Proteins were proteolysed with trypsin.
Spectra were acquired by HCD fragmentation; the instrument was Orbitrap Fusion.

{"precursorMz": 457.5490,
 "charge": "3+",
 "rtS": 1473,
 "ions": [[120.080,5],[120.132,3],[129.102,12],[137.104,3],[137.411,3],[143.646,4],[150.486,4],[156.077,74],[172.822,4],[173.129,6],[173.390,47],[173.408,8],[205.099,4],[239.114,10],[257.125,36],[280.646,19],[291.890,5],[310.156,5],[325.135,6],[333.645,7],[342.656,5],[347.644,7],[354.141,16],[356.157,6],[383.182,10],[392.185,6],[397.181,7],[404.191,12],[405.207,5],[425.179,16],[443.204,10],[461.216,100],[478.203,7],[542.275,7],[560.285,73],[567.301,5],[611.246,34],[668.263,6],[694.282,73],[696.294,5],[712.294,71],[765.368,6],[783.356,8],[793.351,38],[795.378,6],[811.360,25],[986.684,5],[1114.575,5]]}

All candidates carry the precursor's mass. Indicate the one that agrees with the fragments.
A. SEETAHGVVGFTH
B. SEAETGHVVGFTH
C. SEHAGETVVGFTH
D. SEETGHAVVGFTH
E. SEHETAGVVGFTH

SEHAGETVVGFTH, listed as C.

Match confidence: confident, 99%
Annotated peaks: 120.08 immonium F; 156.08 y(1); 205.10 int. GF; 239.11 y(2)-H2O; 257.13 y(2); 280.65 y(5)^2; 347.64 b(7)-H2O^2; 354.14 b(3); 397.18 b(8)-H2O^2; 404.19 y(3); 425.18 b(4); 443.20 y(4)-H2O; 461.22 y(4); 542.28 y(5)-H2O; 560.29 y(5); 611.25 b(6); 694.28 b(7)-H2O; 712.29 b(7); 793.35 b(8)-H2O; 811.36 b(8)